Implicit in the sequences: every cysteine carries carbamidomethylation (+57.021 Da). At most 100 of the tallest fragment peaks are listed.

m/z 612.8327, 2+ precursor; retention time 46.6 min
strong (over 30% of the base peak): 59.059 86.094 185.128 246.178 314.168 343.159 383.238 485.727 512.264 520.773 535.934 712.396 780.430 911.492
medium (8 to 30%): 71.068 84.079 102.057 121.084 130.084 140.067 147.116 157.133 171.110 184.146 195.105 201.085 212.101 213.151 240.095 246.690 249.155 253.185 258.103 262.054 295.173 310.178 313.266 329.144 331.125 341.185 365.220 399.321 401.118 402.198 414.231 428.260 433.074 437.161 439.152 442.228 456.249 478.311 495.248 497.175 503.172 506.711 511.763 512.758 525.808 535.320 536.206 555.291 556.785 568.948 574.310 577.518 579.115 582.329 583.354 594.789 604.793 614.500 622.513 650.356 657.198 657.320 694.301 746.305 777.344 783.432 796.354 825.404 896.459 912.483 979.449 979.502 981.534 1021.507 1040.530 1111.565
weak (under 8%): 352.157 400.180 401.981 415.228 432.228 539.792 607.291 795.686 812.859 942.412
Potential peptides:
- LAEGAAESLHVK [0.99]
Elemental formula: C53H89N15O18
Theoretical neutral mass: 1223.6510 Da
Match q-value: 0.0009
Peak annotations:
86.094: immonium L/I
512.264: y10-NH3^2
520.773: y10^2
185.128: b2
383.238: y3
314.168: b3
911.492: y9
712.396: y6
246.178: y2
511.763: y10-H2O^2
442.228: b5
329.144: internal-AEGA
783.432: y7
1040.530: y10
495.248: b6-H2O
1111.565: y11
478.311: y4-H2O
157.133: a2
414.231: a5
456.249: y9^2
583.354: y5
130.084: y1-NH3

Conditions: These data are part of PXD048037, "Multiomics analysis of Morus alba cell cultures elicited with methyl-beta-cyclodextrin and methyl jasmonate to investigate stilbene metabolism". organism=Morus alba. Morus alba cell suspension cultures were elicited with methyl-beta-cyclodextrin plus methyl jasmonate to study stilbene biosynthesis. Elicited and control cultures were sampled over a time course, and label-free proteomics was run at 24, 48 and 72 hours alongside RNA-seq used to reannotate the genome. Experimental condition: material: suspension culture cells; extract: total protein, phenol extraction, tryptic digest. The proteins underwent trypsin digestion. These are CID spectra acquired on 6550 iFunnel Q-TOF LC/MS.